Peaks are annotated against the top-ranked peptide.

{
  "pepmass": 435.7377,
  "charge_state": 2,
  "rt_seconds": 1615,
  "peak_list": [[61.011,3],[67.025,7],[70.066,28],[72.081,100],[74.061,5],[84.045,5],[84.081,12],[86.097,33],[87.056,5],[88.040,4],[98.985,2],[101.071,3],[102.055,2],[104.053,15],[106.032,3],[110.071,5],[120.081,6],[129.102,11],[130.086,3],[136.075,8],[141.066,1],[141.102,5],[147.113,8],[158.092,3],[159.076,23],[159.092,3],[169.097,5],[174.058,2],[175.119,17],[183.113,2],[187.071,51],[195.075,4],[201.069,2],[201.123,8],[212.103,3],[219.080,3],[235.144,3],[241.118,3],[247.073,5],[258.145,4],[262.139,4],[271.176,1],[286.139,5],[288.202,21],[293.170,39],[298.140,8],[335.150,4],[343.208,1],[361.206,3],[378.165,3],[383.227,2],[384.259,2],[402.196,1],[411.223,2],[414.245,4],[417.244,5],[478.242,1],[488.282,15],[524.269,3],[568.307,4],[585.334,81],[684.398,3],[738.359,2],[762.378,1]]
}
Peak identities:
ion	m/z
imm(P)	70.066
imm(V)	72.081
imm(E-H2O)	84.045
imm(L/I)	86.097
a1	88.040
imm(E)	102.055
int. PA-CO	141.102
y1-NH3	158.092
a2	159.076
int. PA	169.097
y1	175.119
b2	187.071
a3	258.145
y2-NH3	271.176
b3	286.139
y2	288.202
y5^2	293.170
int. PAE	298.140
int. PAEI	411.223
y3	417.244
y4	488.282
y5-NH3	568.307
y5	585.334
y6	684.398
Top candidate: DAVPAEIR [near certain, 99%]
Formula: C37H63N11O13 | Precursor mass error: +0.2 ppm | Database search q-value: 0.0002 | Protein match: glutamine--tRNA ligase (TGGT1_217460, S7V1H6) | Species: Toxoplasma gondii | Neutral mass: 869.461 Da | Order taken from the database: D1-A2

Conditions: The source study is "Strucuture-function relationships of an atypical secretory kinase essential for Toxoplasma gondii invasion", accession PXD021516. The material is from Toxoplasma gondii GT1. Toxoplasma gondii tachyzoites with the rhoptry kinase RON13 knocked down were compared with parental parasites. RON4 was immunoprecipitated and analysed by mass spectrometry to study the RON complex. The study aims to show how RON13 affects phosphorylation and invasion. Digest: trypsin. The experiment used Q Exactive Plus as its mass spectrometer.